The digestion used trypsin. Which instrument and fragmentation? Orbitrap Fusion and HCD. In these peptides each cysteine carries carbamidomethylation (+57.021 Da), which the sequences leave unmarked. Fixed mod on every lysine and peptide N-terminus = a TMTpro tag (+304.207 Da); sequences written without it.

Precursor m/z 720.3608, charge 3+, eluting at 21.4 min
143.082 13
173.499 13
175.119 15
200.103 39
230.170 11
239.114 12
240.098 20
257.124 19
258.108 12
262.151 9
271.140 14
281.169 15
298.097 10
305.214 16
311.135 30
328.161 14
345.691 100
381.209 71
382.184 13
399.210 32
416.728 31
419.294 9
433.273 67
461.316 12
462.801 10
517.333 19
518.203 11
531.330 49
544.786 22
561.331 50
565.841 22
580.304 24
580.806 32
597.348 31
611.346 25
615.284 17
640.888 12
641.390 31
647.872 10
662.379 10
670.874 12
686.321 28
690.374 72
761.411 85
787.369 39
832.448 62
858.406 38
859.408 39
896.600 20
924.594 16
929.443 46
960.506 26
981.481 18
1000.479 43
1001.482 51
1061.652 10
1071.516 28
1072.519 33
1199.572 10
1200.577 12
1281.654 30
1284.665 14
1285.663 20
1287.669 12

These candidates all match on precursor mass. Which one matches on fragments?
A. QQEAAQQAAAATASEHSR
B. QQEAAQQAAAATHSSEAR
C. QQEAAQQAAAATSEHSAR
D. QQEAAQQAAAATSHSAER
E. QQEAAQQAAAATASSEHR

Best fit: A
The counts of b and y ions that match are 17 for A, 14 for B, 14 for C, 14 for D and 15 for E.

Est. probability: 99%
Fragment annotation:
mz,ion
761.41,b4+
690.37,b3+
433.27,b1+
832.45,b5+
1001.48,y10+ isotope
561.33,b2+
929.44,y9+
1000.48,y10+
787.37,y7+
859.41,y8+ isotope
200.10,AQ internal
858.41,y8+
1072.52,y11+ isotope
399.21,y3+
1071.52,y11+
686.32,y6+
960.51,b6+
240.10,QE-H2O internal
257.12,QQ internal
615.28,y5+
305.21,cleaved tag
175.12,y1+
271.14,AAQ internal
328.16,AQQ internal
382.18,y3-NH3+
143.08,AA internal
1200.58,y12+ isotope
258.11,QE internal
1199.57,y12+
662.38,a3+
262.15,y2+